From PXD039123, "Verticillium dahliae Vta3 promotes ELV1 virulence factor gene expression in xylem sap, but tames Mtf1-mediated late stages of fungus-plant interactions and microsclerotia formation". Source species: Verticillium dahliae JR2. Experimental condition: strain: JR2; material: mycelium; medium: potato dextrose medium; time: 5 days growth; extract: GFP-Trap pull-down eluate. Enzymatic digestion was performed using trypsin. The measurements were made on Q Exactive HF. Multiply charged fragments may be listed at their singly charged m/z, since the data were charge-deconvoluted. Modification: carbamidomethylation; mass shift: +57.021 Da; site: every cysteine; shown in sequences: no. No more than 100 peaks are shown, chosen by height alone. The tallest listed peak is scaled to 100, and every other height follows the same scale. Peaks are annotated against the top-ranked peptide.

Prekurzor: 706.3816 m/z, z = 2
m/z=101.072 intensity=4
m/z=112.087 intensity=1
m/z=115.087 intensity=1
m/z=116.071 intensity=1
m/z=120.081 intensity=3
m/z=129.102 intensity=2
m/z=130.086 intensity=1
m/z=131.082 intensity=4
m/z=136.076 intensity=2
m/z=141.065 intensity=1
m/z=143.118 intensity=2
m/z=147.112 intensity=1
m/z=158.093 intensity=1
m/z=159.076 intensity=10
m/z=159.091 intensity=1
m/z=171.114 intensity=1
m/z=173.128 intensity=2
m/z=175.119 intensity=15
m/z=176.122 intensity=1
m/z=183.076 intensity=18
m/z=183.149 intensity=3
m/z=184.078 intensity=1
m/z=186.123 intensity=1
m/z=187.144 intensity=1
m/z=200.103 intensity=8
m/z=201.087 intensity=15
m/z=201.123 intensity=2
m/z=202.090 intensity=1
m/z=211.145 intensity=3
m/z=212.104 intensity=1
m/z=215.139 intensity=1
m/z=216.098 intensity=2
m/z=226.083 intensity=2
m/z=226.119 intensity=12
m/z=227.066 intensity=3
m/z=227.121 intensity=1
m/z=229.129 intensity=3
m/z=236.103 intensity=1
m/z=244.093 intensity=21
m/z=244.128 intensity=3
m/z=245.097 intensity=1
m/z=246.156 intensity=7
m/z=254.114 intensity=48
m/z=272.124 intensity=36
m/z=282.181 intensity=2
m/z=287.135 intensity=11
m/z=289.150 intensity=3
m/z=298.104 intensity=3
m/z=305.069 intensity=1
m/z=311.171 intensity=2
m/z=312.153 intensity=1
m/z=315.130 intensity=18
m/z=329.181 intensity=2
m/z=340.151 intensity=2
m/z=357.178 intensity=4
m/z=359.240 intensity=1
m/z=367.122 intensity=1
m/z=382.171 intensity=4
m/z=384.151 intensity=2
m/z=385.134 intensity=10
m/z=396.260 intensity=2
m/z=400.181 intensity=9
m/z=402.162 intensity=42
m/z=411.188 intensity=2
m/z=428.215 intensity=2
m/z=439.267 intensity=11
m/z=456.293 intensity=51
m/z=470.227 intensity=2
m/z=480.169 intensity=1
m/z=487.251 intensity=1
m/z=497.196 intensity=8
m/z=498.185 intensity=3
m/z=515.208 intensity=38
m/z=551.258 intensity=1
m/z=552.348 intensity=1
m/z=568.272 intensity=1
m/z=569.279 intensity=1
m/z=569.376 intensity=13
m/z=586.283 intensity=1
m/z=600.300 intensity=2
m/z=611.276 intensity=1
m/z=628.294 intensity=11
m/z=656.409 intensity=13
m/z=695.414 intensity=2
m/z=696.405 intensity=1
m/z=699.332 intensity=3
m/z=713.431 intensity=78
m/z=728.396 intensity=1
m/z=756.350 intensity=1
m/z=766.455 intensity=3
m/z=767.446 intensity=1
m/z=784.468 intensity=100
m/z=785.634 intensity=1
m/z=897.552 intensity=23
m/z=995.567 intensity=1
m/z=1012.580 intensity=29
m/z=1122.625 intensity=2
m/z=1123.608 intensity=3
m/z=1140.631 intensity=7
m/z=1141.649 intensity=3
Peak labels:
101.072	imm Q
112.087	imm R-NH3
131.082	internal SA-CO
141.065	internal SA-H2O
158.093	y1-NH3
159.076	internal SA
173.128	internal SL-CO
175.119	y1
176.122	y1 13C
183.076	b2-H2O
183.149	internal LP-CO
184.078	b2-H2O 13C
200.103	internal AQ
201.087	b2
201.123	internal SL
202.090	b2 13C
211.145	internal LP
216.098	internal AGS
229.129	y2-NH3
244.093	internal QD
244.128	a3
245.097	internal QD 13C
246.156	y2
254.114	b3-H2O
272.124	b3
282.181	internal PIA
287.135	internal SAQ
315.130	internal AQD
329.181	internal IAGS
357.178	internal QDI
359.240	y3
382.171	b4-H2O
400.181	b4
402.162	internal SAQD
428.215	internal AQDI
439.267	y4-NH3
456.293	y4
497.196	b5-H2O
498.185	b5-NH3
515.208	b5
552.348	y5-NH3
569.376	y5
600.300	a6
628.294	b6
656.409	y6
695.414	y7-H2O
696.405	y7-NH3
699.332	b7
713.431	y7
756.350	b8
766.455	y8-H2O
767.446	y8-NH3
784.468	y8
897.552	y9
1012.580	y10
1122.625	y11-H2O
1123.608	y11-NH3
1140.631	y11
Sequence: (ac)-ASAQDIAGSLPIAR
Match probability: 99%
Other possibilities: none
Mods: acetylation on the N-terminus; Formula: C60H102N18O21; Intensity explained: 91%; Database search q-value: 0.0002; Protein: 2-oxoglutarate reductase (BJF96_g5875, A0A2J8F126); Protein positions: 2-15; Order not fixed by the main ion series: A1-S2